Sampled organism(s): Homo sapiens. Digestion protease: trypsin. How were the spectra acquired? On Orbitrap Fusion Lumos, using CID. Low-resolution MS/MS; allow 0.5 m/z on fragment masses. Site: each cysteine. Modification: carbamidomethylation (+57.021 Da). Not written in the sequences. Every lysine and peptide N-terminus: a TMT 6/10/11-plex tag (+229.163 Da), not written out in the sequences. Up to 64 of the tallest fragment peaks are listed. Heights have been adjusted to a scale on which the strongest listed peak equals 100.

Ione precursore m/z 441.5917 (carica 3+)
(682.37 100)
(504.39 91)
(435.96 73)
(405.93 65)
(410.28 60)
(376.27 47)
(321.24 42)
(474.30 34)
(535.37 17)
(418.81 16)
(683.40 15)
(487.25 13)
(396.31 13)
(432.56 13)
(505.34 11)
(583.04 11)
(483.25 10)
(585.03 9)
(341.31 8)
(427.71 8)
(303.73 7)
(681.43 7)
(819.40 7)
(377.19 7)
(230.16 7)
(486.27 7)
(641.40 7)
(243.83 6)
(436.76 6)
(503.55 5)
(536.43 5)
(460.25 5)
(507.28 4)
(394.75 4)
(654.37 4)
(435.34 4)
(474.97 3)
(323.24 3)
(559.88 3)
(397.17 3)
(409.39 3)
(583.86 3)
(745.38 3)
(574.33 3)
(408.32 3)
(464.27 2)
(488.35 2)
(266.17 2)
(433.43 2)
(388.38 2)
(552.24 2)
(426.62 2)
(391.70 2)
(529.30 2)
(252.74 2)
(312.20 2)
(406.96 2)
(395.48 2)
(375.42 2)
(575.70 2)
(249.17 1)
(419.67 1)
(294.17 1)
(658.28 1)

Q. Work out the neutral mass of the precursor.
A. Evaluating 3 × (m/z − 1.00728) gives 1321.753 Da.

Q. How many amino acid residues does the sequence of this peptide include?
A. Residues: 7.

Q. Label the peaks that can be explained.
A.
321.24	y3^2+
376.27	y1
377.19	y1 isotope
394.75	y4^2+
410.28	b5^2+
435.96	precursor-H2O^3+
464.27	b2
474.30	b6^2+
487.25	y2-NH3
488.35	y2-NH3 isotope
504.39	y2
505.34	y2 isotope
507.28	a3
535.37	b3
536.43	b3 isotope
641.40	y3
682.37	b4
683.40	b4 isotope
819.40	b5

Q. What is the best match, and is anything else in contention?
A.
1. AYAFHQK (0.99)